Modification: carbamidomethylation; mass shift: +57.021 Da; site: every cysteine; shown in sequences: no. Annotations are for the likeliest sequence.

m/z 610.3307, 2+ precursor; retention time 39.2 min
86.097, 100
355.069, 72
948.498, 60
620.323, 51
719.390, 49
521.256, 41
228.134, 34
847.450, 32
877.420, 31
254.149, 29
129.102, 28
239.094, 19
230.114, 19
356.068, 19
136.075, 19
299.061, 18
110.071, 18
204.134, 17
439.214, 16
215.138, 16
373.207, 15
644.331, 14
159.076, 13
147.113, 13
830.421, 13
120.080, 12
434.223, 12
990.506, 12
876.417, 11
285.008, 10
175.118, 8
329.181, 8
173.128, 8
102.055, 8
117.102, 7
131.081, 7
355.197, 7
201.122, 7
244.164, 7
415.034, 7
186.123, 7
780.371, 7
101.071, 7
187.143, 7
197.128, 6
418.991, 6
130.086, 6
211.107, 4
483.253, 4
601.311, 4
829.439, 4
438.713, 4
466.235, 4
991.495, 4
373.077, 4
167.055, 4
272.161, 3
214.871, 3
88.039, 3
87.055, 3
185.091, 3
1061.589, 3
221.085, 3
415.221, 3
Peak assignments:
147.11 y1
204.13 y2
434.22 y4
521.26 y5
620.32 y6
719.39 y7
847.45 y8
948.50 y9
1061.59 y10
159.08 b2
272.16 b3
373.21 b4
129.10 y1-H2O
130.09 y1-NH3
186.12 y2-H2O
829.44 y8-H2O
830.42 y8-NH3
415.22 y8-H2O++
466.24 y9-NH3++
254.15 b3-H2O
355.20 b4-H2O
483.25 b5-H2O
131.08 a2
244.16 a3
173.13 int(SI-CO)
187.14 int(IT-CO)
197.13 int(IT-H2O)
201.12 int(SI)
215.14 int(IT)
228.13 int(QV)
230.11 int(TQ)
329.18 int(TQV)
86.10 immonium L/I
101.07 immonium Q
102.06 immonium E
Likeliest peptide: ASITQVVSTEGK
ID confidence: high, 99%
Molecular formula: C51H90N14O20 | Theoretical neutral mass: 1218.6456 Da | Precursor error: +1.0 ppm | Explained intensity: 65% | Protein: RING-type E3 ubiquitin transferase (100123630, A0A7M7IXW0) | Position in protein: 1231-1242 | Taxon: Nasonia vitripennis | Measured neutral mass: 1218.647 Da

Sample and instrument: Sample organism: Nasonia vitripennis. The peptides result from digestion with trypsin. The measurements were made on Q Exactive HF.